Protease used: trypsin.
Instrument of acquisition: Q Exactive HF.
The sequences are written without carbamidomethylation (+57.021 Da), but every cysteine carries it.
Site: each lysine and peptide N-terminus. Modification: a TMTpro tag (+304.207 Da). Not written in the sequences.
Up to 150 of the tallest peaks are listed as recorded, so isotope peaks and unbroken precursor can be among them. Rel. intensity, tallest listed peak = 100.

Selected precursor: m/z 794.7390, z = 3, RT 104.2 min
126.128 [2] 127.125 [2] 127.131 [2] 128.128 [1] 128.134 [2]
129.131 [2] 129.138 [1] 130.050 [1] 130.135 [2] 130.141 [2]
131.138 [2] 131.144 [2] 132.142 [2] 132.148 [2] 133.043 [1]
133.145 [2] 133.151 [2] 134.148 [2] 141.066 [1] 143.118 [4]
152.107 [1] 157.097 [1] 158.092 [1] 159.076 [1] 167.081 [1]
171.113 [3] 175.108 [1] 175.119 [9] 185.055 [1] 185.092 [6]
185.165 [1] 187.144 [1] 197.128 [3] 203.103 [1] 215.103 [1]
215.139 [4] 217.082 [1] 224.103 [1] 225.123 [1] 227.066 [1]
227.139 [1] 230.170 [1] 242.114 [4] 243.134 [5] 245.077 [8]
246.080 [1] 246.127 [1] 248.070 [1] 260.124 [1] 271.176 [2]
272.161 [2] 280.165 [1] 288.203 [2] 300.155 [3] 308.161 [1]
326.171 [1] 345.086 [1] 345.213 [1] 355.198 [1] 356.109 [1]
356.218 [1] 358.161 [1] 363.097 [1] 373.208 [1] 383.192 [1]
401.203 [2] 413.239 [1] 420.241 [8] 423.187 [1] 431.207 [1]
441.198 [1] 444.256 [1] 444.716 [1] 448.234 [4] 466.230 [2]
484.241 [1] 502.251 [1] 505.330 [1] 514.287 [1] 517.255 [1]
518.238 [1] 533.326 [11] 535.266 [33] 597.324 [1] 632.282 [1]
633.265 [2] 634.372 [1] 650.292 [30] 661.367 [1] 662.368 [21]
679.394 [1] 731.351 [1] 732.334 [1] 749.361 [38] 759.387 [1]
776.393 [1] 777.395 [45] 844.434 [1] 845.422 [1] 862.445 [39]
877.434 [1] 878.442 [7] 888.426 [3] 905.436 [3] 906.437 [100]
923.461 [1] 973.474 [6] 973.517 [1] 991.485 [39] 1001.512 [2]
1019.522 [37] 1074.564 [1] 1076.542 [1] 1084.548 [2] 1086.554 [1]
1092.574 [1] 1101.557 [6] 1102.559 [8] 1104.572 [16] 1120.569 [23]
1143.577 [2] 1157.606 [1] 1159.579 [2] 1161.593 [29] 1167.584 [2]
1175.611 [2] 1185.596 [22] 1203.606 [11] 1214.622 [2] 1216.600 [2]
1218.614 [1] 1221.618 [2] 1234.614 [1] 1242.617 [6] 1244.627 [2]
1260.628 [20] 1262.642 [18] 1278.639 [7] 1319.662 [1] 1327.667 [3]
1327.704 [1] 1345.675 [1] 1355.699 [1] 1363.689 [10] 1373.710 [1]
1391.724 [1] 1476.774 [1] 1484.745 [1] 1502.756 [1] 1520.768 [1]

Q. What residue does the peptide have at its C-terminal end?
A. R (arginine).

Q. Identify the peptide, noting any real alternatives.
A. DIEDELTTGLELVDSCIR (99%)

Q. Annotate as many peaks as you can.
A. 175.12 [y1], 288.20 [y2], 448.23 [y3], 535.27 [y4], 650.29 [y5], 749.36 [y6], 862.45 [y7], 991.49 [y8], 1104.57 [y9], 1161.59 [y10], 1262.64 [y11], 1363.69 [y12], 1476.77 [y13], 420.24 [b1], 533.33 [b2], 662.37 [b3], 777.40 [b4], 906.44 [b5], 1019.52 [b6], 1120.57 [b7], 1221.62 [b8], 1278.64 [b9], 1391.72 [b10], 1520.77 [b11], 158.09 [y1-NH3], 271.18 [y2-NH3], 431.21 [y3-NH3], 517.26 [y4-H2O], 518.24 [y4-NH3], 632.28 [y5-H2O], 633.27 [y5-NH3], 731.35 [y6-H2O], 732.33 [y6-NH3], 844.43 [y7-H2O], 845.42 [y7-NH3], 973.47 [y8-H2O], 1086.55 [y9-H2O], 1143.58 [y10-H2O], 1244.63 [y11-H2O], 1345.68 [y12-H2O], 759.39 [b4-H2O], 888.43 [b5-H2O], 1001.51 [b6-H2O], 1102.56 [b7-H2O], 1203.61 [b8-H2O], 1260.63 [b9-H2O], 1373.71 [b10-H2O], 1502.76 [b11-H2O], 505.33 [a2], 634.37 [a3], 878.44 [a5], 1092.57 [a7], 141.07 [TG-H2O internal], 143.12 [GL-CO internal], 159.08 [TG internal], 171.11 [GL internal], 175.11 [TT-CO internal], 185.09 [TT-H2O internal], 187.14 [LT-CO internal], 197.13 [LT-H2O internal], 203.10 [TT internal], 215.10 [VD internal], 215.14 [LT internal], 217.08 [ED-CO internal], 225.12 [IE-H2O internal], 227.07 [ED-H2O internal], 242.11 [TTG-H2O internal], 243.13 [IE internal], 245.08 [ED internal], 248.07 [SC internal], 260.12 [TTG internal], 272.16 [TGL internal], 300.16 [GLE internal], 345.09 [DSC-H2O internal], 356.22 [LEL internal], 358.16 [IED internal], 363.10 [DSC internal], 373.21 [LTTG internal], 401.20 [TGLE internal], 413.24 [GLEL internal], 133.04 [C(cam) immonium], 126.13 [reporter ion], 127.13 [reporter ion], 127.13 [reporter ion], 128.13 [reporter ion], 128.13 [reporter ion], 129.13 [reporter ion], 129.14 [reporter ion], 130.14 [reporter ion], 130.14 [reporter ion], 131.14 [reporter ion], 131.14 [reporter ion], 132.14 [reporter ion], 132.15 [reporter ion], 133.15 [reporter ion], 133.15 [reporter ion], 134.15 [reporter ion], 246.08 [ED internal M+1]

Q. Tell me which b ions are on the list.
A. b1, b2, b3, b4, b5, b6, b7, b8, b9, b10 and b11.